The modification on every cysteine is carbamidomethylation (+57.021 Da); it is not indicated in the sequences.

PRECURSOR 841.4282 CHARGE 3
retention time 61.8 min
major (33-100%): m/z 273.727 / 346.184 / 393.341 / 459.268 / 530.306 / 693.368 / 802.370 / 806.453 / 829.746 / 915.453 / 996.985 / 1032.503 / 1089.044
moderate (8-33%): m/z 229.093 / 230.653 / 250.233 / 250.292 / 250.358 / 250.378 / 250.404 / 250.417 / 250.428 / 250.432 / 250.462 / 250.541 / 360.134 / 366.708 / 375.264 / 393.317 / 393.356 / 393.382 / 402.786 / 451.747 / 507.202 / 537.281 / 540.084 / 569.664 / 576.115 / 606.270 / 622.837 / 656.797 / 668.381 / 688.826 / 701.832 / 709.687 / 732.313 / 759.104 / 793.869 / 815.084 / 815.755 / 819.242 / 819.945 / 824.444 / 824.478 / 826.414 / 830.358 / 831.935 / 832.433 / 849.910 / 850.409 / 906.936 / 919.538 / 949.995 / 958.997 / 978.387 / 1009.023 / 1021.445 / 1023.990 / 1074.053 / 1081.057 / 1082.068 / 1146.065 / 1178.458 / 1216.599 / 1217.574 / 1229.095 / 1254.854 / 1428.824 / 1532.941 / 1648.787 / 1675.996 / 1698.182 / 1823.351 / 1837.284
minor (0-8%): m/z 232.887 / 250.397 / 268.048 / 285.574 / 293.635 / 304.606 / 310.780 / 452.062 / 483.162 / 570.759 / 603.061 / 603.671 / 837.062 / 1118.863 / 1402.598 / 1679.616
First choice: [Carbamyl]-NAMFVPHYTLNANSIIYALNGR - 0.80 / another sequence or form - 0.20
Identified fragments: b2 (229.093) | y3 (346.184) | b3 (360.134) | y4 (459.268) | b4 (507.202) | y5 (530.306) | b5 (606.270) | y6 (693.368) | b12^2 (701.832) | b14^2 (802.370) | y7 (806.453) | b15-H2O^2 (849.910) | b15-H2O^2 iso1 (850.409) | b16-NH3^2 (906.936) | b16^2 (915.453) | y8 (919.538) | y17-H2O^2 (949.995) | y17^2 (958.997) | b17^2 (996.985) | b18-NH3^2 (1023.990) | b18^2 (1032.503) | y19^2 (1082.068) | b19^2 (1089.044) | b20^2 (1146.065) | b10 (1217.574)

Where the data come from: The digest was prepared with trypsin. Note that the data were acquired on LTQ Orbitrap with CID fragmentation.